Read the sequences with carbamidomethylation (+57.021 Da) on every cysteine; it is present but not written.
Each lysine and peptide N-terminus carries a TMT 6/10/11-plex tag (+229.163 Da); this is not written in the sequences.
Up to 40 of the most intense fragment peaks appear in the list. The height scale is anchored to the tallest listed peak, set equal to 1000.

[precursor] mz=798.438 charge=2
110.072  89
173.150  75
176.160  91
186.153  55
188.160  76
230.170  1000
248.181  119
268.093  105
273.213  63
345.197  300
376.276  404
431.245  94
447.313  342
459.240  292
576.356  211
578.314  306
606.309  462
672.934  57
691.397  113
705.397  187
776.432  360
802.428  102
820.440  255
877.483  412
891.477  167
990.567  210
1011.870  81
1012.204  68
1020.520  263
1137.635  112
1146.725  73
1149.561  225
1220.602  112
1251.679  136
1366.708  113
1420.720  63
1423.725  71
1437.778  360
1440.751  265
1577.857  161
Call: DNFLTAEEAK (0.99)
Calculated mass: 1594.8608 Da; Protein: ATP-dependent Clp protease proteolytic subunit (clpP, P63785); Protein positions: 172-181; Organism: Staphylococcus aureus; Order taken from the database: none
Fragment ions: 230.170 intact tag, 345.197 b1, 376.276 y1, 431.245 a2, 447.313 y2, 459.240 b2, 576.356 y3, 578.314 a3, 606.309 b3, 705.397 y4, 776.432 y5, 802.428 b5-H2O, 820.440 b5, 877.483 y6, 891.477 b6, 990.567 y7, 1020.520 b7, 1137.635 y8, 1149.561 b8, 1220.602 b9, 1251.679 y9

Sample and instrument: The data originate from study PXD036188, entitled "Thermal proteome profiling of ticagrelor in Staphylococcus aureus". The sample was prepared from Staphylococcus aureus. The sample: tmt mix: ticagrelor doses and temperatures (2D thermal proteome profiling). Digested with trypsin. The instrument was Q Exactive.